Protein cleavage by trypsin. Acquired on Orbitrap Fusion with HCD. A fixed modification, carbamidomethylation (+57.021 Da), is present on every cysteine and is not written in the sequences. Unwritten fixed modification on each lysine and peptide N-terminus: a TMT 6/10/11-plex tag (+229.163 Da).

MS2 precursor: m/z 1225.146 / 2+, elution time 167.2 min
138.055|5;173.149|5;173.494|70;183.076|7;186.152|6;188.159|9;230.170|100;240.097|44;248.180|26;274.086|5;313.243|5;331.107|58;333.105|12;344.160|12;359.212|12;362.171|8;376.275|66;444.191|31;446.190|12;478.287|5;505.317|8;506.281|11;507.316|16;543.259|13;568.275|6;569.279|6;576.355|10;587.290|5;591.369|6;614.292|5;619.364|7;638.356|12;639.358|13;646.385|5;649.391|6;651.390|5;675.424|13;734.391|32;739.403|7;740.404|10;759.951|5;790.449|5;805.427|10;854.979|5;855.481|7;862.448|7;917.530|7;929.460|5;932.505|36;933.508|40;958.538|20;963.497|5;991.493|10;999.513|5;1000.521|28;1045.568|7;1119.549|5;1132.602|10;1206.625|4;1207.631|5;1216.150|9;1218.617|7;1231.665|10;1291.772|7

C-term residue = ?
Lysine, symbol K.

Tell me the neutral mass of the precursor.
By the relation M = (m/z − 1.00728) × 2, M is 2448.277 Da.

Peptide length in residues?
The peptide has 19 residues.

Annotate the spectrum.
[(230.17, "intact tag"), (359.21, "b1"), (376.28, "y1"), (478.29, "a2"), (505.32, "y2"), (506.28, "b2"), (576.36, "y3"), (591.37, "a3"), (619.36, "b3"), (675.42, "y4"), (734.39, "b4"), (790.45, "y5"), (805.43, "b5"), (862.45, "b6"), (958.54, "y7"), (963.50, "y17-H2O²⁺"), (991.49, "b7"), (1045.57, "y8"), (1119.55, "b8"), (1132.60, "y9"), (1218.62, "b9"), (1231.67, "y10")]

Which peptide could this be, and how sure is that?
  EFLDAGEQVVSSPADVAEK, high, 99%